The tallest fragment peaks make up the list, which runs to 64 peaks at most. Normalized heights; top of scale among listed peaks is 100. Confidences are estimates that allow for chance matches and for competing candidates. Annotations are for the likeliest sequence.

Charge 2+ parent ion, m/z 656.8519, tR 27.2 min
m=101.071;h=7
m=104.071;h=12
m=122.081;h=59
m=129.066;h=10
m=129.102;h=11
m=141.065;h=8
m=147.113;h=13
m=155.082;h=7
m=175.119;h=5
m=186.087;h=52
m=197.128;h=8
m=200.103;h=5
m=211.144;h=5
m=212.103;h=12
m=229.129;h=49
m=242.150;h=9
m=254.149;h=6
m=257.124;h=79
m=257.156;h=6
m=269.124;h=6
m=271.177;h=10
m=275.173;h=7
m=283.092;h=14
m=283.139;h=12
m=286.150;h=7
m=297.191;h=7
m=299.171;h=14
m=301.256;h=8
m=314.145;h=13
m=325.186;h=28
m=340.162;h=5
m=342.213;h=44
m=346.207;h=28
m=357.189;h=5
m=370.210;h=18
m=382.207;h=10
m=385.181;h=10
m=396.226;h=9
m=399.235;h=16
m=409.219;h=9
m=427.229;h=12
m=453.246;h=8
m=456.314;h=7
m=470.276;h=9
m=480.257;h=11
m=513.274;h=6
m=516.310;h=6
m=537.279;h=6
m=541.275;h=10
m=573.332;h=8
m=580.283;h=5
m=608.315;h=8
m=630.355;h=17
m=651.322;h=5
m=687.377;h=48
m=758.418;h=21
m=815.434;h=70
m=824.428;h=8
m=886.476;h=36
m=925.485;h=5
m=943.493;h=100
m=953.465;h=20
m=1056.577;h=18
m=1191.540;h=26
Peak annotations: 147.113 -> y1 | 275.173 -> y2 | 346.207 -> y3 | 516.310 -> y5 | 573.332 -> y6 | 630.355 -> y7 | 687.377 -> y8 | 758.418 -> y9 | 815.434 -> y10 | 886.476 -> y11 | 943.493 -> y12 | 1056.577 -> y13 | 129.066 -> b2 | 186.087 -> b3 | 257.124 -> b4 | 370.210 -> b5 | 427.229 -> b6 | 129.102 -> y1-H2O | 409.219 -> b6-H2O | 480.257 -> b7-H2O | 537.279 -> b8-H2O | 608.315 -> b9-H2O | 101.071 -> a2 | 229.129 -> a4 | 342.213 -> a5 | 399.235 -> a6 | 200.103 -> int AQ | 242.150 -> int GAL | 299.171 -> int GGAL
Sequence: AGGALGAGAGGGGIAQK [almost certain]
Mods: none
Chemical formula: C54H93N19O19
Mass error: -0.2 ppm
Intensity explained: 66%
Bonds covered: 14 of 16
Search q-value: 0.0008
Neutral mass: 1311.689 Da

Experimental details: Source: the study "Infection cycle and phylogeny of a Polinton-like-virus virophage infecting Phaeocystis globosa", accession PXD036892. Recorded for this sample: method: Q Exactive HF. The digestion used trypsin. Fragmentation: HCD.